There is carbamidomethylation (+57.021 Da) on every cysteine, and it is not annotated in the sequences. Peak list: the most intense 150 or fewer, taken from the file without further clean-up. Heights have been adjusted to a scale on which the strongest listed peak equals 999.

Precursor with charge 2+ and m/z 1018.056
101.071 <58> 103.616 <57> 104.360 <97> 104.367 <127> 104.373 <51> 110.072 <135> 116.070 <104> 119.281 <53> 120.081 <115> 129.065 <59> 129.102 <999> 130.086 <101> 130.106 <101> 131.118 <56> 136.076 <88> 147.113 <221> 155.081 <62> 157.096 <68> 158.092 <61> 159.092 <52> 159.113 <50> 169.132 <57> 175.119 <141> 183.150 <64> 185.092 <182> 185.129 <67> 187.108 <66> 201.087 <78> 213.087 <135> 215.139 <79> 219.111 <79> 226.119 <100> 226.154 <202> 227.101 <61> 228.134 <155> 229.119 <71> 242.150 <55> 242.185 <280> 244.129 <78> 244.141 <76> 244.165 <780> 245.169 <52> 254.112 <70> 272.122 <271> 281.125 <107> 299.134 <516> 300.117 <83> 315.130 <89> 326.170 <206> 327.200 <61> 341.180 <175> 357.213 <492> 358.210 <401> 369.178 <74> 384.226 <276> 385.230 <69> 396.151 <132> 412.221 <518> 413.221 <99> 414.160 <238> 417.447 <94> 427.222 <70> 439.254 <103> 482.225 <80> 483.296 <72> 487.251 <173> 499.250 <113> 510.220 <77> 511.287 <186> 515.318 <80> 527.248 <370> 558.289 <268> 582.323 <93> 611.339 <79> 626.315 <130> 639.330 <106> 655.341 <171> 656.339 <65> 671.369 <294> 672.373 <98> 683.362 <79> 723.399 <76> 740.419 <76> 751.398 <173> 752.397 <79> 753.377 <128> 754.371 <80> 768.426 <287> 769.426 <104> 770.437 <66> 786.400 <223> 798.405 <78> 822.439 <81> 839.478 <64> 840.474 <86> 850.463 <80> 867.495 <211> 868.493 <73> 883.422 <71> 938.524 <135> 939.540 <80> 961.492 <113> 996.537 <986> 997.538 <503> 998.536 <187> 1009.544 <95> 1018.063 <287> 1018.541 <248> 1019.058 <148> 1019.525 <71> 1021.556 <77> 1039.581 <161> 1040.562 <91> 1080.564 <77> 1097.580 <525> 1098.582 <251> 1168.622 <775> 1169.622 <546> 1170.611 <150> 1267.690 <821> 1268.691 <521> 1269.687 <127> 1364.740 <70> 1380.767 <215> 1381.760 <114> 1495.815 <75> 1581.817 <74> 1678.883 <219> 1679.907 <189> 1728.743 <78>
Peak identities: {"147.113": "y1", "244.165": "y2", "358.210": "y3", "487.251": "y4", "558.289": "y5", "671.369": "y6", "786.400": "y7", "996.537": "y9", "1097.580": "y10", "1168.622": "y11", "1267.690": "y12", "1380.767": "y13", "1678.883": "y16", "242.185": "b2", "357.213": "b3", "655.341": "b6", "768.426": "b7", "867.495": "b8", "938.524": "b9", "1039.581": "b10", "1364.740": "b13", "129.102": "y1-H2O", "130.086": "y1-NH3", "226.154": "y2-H2O", "341.180": "y3-NH3", "1080.564": "y10-NH3", "751.398": "b7-NH3", "850.463": "b8-NH3", "1021.556": "b10-H2O", "511.287": "b10-H2O²⁺", "1009.544": "prec-NH3²⁺", "157.096": "internal-PS-CO", "185.092": "internal-PS", "185.129": "internal-IA", "201.087": "internal-AE", "213.087": "internal-DP", "228.134": "internal-NI", "229.119": "internal-ID", "244.129": "internal-KD", "281.125": "internal-PSN-H2O", "299.134": "internal-PSN", "300.117": "internal-DPS", "315.130": "internal-AEN", "326.170": "internal-PID", "327.200": "internal-NIV", "412.221": "internal-PSNI", "414.160": "internal-DPSN", "427.222": "internal-TPID", "439.254": "internal-PIDI", "582.323": "internal-PSNIVA", "639.330": "internal-PIDIAE", "130.106": "y1-H2O isotope", "245.169": "y2 isotope", "413.221": "internal-PSNI isotope", "656.339": "b6 isotope", "672.373": "y6 isotope", "752.397": "b7-NH3 isotope", "769.426": "b7 isotope", "868.493": "b8 isotope", "997.538": "y9 isotope", "998.536": "y9 2nd isotope", "1098.582": "y10 isotope", "1169.622": "y11 isotope", "1268.691": "y12 isotope", "1269.687": "y12 2nd isotope", "1381.760": "y13 isotope"}
Proposed sequence: LKDPSNIVATPIDIAENPK
Match probability: 99%
Competing matches: -
PTMs: none
Molecular formula: C90H151N23O30
Bond coverage: 14 of 18
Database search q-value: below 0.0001
Protein's organism: Bordetella bronchiseptica
Neutral mass: 2034.097 Da
Residues whose order the peaks leave open: L1-K2, P4-N6, P11-I12

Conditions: The sample was taken from Bordetella bronchiseptica. Sample details: material: cells; medium: Stainer-Scholte medium. Protein cleavage by trypsin. Measured on Q Exactive.